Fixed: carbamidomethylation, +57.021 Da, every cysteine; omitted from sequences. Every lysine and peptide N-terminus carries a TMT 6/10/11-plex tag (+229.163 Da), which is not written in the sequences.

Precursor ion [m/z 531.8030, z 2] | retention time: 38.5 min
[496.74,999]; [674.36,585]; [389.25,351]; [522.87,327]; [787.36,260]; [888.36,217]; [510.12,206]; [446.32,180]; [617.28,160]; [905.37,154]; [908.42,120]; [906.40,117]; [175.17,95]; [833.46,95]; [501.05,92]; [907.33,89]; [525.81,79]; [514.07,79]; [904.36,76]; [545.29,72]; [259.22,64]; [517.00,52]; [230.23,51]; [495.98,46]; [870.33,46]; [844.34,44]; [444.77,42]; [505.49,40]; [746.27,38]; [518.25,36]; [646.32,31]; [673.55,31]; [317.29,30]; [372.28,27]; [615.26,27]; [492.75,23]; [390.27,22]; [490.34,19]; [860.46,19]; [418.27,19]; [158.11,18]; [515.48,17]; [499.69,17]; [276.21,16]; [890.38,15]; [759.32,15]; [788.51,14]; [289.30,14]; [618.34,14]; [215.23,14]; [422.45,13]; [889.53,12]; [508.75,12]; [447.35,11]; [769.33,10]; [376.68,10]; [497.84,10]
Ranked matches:
1. SEVELTR: 99%
Theoretical neutral mass: 1061.5920 Da; Mass error: -0.5 ppm; Intensity explained: 49%; Backbone bonds with an ion: 6 of 6; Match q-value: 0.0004; Neutral mass: 1061.591 Da; Stretches of unproven order: none
What each peak is: 175.17 is y1 | 259.22 is y2-NH3 | 317.29 is b1 | 372.28 is y3-NH3 | 389.25 is y3 | 390.27 is y3+i | 446.32 is b2 | 447.35 is b2+i | 518.25 is y4 | 522.87 is parent-H2O^2 | 545.29 is b3 | 617.28 is y5 | 618.34 is y5+i | 646.32 is a4 | 674.36 is b4 | 746.27 is y6 | 787.36 is b5 | 788.51 is b5+i | 870.33 is b6-H2O | 888.36 is b6 | 889.53 is b6+i

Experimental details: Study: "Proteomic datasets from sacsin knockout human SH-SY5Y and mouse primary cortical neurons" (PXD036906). Sample species: Mus musculus. Peptides were produced with trypsin as the protease. The fragmentation method was CID. MS2 resolution: low (0.5 m/z tolerance).